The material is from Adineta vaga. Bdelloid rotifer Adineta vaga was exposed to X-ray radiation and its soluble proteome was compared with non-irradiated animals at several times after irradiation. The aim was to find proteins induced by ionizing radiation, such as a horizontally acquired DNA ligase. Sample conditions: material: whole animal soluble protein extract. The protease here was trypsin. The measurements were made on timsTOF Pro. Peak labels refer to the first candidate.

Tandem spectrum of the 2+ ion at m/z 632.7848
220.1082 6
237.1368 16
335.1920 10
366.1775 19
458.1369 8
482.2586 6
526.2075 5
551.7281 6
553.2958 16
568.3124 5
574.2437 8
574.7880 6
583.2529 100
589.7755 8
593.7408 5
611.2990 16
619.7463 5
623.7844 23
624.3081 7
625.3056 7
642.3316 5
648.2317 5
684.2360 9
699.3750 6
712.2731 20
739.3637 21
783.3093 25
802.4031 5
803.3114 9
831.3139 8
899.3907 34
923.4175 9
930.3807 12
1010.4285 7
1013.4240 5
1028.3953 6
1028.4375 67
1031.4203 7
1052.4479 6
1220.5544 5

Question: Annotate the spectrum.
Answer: 335.1920 -> y3 +TSK, 482.2586 -> y4 +F, 553.2958 -> y5 +A, 739.3637 -> y7 +GE, 899.3907 -> y8 +C(+57.02), 1028.4375 -> y9 +E, 583.2529 -> y10^2 +H, 237.1368 -> b2 +VH, 366.1775 -> b3 +E, 526.2075 -> b4 +C(+57.02), 712.2731 -> b6 +GE, 783.3093 -> b7 +A, 930.3807 -> b8 +F, 1031.4203 -> b9 +T, 1010.4285 -> y9-18, 574.2437 -> y10-18^2, 1013.4240 -> b9-18, 623.7844 -> prec-18^2

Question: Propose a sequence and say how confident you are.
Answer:
1. VHEC(+57.02)GEAFTSK (99%)